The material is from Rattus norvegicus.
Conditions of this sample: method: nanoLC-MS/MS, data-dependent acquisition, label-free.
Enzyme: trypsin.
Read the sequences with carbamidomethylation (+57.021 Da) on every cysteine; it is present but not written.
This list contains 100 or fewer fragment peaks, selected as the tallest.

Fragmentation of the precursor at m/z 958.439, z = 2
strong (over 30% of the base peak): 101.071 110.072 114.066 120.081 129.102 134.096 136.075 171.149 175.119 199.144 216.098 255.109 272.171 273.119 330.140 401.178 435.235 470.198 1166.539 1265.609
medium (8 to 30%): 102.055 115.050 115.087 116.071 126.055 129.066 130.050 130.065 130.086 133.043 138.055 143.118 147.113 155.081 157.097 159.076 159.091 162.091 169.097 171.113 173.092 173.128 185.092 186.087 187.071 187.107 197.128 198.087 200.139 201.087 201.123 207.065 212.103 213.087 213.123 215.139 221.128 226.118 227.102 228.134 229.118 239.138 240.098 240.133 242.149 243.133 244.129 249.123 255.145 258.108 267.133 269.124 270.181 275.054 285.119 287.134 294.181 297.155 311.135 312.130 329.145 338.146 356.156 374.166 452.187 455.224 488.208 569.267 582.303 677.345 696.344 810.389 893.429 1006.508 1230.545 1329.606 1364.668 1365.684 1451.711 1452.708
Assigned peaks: y2+ at 272.171, imm F at 120.081, b4+ at 330.140, y10-CH4SO+ at 1265.609, y1+ at 175.119, imm Y at 136.075, y9-CH4SO+ at 1166.539, b2+ at 216.098, b3-H2O+ at 255.109, b6-H2O+ at 470.198, b5+ at 401.178, b3+ at 273.119, y3+ at 435.235, y4+ at 582.303, int TGGA at 287.134, b2-H2O+ at 198.087, b4-H2O+ at 312.130, y2-NH3+ at 255.145, y8-CH4SO+ at 1006.508, y5+ at 696.344, y10+ at 1329.606, b7-H2O+ at 569.267, b1+ at 115.050, y9+ at 1230.545, y6+ at 810.389, y12-CH4SO+ M+1 at 1452.708, y12-CH4SO+ at 1451.711, y7-CH4SO+ at 893.429, y11-CH4SO+ at 1364.668, int GGA at 186.087, imm C(cam) at 133.043, b6+ at 488.208
Suggested sequence: (carb)-ATGGASVVCLM(ox)NNFYPR
Confidence: strong
Chemical formula: C81H126N24O26S2
Calculated mass: 1914.8717 Da
Intensity explained: 48%
Bonds covered: 14 of 16
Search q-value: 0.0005
Measured neutral mass: 1914.863 Da
Residues whose order the peaks leave open: C9-M11